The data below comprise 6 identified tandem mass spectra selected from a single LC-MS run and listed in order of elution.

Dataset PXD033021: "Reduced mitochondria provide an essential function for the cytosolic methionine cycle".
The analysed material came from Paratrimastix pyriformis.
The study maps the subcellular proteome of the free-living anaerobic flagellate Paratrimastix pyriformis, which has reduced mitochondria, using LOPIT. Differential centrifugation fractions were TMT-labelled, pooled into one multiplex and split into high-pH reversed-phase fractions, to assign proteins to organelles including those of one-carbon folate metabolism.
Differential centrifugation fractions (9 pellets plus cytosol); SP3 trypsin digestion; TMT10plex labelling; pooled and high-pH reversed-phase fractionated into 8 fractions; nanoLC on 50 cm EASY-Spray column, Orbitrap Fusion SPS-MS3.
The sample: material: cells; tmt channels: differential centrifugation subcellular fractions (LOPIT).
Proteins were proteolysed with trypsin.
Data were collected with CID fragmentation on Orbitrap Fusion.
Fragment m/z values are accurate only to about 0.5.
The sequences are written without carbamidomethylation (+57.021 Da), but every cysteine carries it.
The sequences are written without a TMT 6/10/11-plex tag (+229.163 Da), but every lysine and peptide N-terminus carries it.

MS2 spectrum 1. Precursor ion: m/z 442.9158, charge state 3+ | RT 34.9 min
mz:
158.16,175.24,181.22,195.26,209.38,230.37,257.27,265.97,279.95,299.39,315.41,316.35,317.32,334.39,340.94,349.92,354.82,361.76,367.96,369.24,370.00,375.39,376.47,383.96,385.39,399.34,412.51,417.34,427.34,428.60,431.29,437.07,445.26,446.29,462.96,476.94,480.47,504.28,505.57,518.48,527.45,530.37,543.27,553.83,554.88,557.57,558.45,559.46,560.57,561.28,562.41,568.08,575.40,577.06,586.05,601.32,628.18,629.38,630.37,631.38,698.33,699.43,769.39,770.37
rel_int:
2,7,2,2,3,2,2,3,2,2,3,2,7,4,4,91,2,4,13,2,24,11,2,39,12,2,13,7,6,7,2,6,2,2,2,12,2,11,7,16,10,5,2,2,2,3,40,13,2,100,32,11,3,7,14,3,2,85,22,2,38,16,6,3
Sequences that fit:
#1 SQIAHGETVR [0.99]
Intensity explained: 81%
Backbone bonds with an ion: 8 of 9
Precursor neutral mass: 1325.726 Da
Peak identities:
mz,ion
175.24,y1+
375.39,y3+
504.28,y4+
561.28,y5+
698.33,y6+
349.92,y6++
769.39,y7+
385.39,y7++
317.32,b1+
558.45,b3+
629.38,b4+
383.96,b5++
412.51,b6++
476.94,b7++
527.45,b8++
577.06,b9++
427.34,b2-H2O+
518.48,b8-H2O++
568.08,b9-H2O++
417.34,a2+
530.37,a3+
376.47,y3+ isotope
559.46,b3+ isotope
562.41,y5+ isotope
630.37,b4+ isotope
699.43,y6+ isotope
770.37,y7+ isotope

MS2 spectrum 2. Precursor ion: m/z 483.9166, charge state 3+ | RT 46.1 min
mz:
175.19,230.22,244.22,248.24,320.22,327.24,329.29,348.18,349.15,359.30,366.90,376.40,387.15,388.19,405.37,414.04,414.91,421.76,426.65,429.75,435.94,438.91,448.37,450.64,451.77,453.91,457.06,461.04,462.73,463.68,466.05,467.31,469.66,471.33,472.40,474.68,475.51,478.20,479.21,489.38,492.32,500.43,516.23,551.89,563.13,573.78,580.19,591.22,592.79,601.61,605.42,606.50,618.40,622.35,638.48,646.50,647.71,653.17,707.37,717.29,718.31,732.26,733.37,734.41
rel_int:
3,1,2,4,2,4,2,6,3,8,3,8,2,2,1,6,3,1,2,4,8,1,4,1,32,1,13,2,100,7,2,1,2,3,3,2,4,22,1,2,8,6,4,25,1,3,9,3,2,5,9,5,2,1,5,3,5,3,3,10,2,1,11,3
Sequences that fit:
#1 VYLQHEM[+15.9949]ER [0.99]
Intensity explained: 27%
Backbone bonds with an ion: 7 of 8
Precursor neutral mass: 1448.728 Da
Peak identities:
mz,ion
175.19,y1+
580.19,y4+
717.29,y5+
359.30,y5++
492.32,b2+
605.42,b3+
733.37,b4+
435.94,b5++
500.43,b6++
573.78,b7++
638.48,b8++
478.20,precursor-H2O+++
606.50,b3+ isotope
718.31,y5+ isotope
734.41,b4+ isotope

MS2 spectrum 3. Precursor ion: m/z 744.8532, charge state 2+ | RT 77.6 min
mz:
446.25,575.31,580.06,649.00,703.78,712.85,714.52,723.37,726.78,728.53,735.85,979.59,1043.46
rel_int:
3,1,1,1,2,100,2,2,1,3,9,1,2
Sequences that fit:
#1 TDEM[+15.9949]SYGWVR [0.90]
Intensity explained: 12%
Backbone bonds with an ion: 2 of 9
Precursor neutral mass: 1487.692 Da
Peak identities:
mz,ion
1043.46,y8+
446.25,b2+
575.31,b3+
735.85,precursor-H2O++

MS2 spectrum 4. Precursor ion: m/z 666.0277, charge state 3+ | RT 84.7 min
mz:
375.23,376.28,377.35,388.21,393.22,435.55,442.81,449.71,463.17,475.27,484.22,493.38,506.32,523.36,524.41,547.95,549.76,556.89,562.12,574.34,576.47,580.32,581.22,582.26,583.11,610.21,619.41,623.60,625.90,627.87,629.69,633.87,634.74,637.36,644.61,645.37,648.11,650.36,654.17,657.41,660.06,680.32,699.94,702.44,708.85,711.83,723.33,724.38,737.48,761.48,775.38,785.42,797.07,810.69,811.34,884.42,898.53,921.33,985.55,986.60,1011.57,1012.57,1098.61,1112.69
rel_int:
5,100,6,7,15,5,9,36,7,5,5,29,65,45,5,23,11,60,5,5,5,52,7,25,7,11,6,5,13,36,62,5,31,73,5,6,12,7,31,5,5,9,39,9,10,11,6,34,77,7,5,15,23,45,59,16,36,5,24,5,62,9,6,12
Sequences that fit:
#1 QGQNQIITCSGGFK [0.99]
Intensity explained: 66%
Backbone bonds with an ion: 10 of 13
Precursor neutral mass: 1995.061 Da
Peak identities:
mz,ion
376.28,y1+
523.36,y2+
580.32,y3+
637.36,y4+
724.38,y5+
884.42,y6+
442.81,y6++
985.55,y7+
493.38,y7++
1098.61,y8+
549.76,y8++
657.41,b4+
785.42,b5+
393.22,b5++
898.53,b6+
1011.57,b7+
506.32,b7++
1112.69,b8+
556.89,b8++
680.32,b10++
708.85,b11++
737.48,b12++
619.41,y4-H2O+
484.22,y7-H2O++
547.95,b8-H2O++
627.87,b9-H2O++
699.94,b11-H2O++
377.35,y1+ isotope
524.41,y2+ isotope
581.22,y3+ isotope
986.60,y7+ isotope
1012.57,b7+ isotope

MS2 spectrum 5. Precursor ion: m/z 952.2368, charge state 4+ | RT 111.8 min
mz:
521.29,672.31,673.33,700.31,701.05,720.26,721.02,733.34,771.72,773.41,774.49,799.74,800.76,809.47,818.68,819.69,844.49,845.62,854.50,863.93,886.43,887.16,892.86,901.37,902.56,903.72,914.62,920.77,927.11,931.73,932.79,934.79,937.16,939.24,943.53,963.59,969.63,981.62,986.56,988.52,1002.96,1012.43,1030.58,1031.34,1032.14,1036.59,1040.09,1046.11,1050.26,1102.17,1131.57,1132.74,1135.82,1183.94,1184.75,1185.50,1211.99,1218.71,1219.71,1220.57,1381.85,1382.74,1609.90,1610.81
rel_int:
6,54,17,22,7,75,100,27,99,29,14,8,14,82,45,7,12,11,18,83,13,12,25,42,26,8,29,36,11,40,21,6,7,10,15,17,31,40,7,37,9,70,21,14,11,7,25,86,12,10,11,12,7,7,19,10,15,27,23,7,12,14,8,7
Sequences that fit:
#1 YQPGAPVREPDPVPEVHVDLYSTEGATPATLDR [0.99]
Intensity explained: 48%
Backbone bonds with an ion: 16 of 32
Precursor neutral mass: 3804.918 Da
Peak identities:
mz,ion
672.31,y6+
773.41,y7+
844.49,y8+
901.37,y9+
1030.58,y10+
1131.57,y11+
1218.71,y12+
1381.85,y13+
1609.90,y15+
1135.82,y21++
1183.94,y22++
521.29,b2+
720.26,b11++
818.68,b13++
931.73,b15++
700.31,b17+++
733.34,b18+++
771.72,b19+++
809.47,b20+++
914.62,y17-H2O++ or a7+
988.52,b25+++ or y27+++
673.33,y6+ isotope
774.49,y7+ isotope
902.56,y9+ isotope
1219.71,y12+ isotope
1610.81,y15+ isotope

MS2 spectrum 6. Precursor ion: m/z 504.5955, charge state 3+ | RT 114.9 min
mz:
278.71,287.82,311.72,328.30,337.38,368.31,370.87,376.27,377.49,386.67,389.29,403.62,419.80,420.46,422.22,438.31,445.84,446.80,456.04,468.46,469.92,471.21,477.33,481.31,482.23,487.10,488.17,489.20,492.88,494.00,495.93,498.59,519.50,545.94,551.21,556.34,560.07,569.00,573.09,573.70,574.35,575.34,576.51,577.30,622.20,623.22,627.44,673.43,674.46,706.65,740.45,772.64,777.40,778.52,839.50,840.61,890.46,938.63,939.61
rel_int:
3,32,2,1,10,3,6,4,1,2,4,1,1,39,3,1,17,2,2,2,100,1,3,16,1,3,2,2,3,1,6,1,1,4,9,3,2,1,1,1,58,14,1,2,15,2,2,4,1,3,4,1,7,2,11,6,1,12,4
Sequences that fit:
#1 SLFEAIAECSR [0.90]
Intensity explained: 18%
Backbone bonds with an ion: 4 of 10
Precursor neutral mass: 1510.765 Da
Peak identities:
mz,ion
422.22,y3+
551.21,y4+
622.20,y5+
368.31,y6++
777.40,b5+
389.29,b5++
445.84,b6++
481.31,b7++
545.94,b8++
623.22,y5+ isotope
778.52,b5+ isotope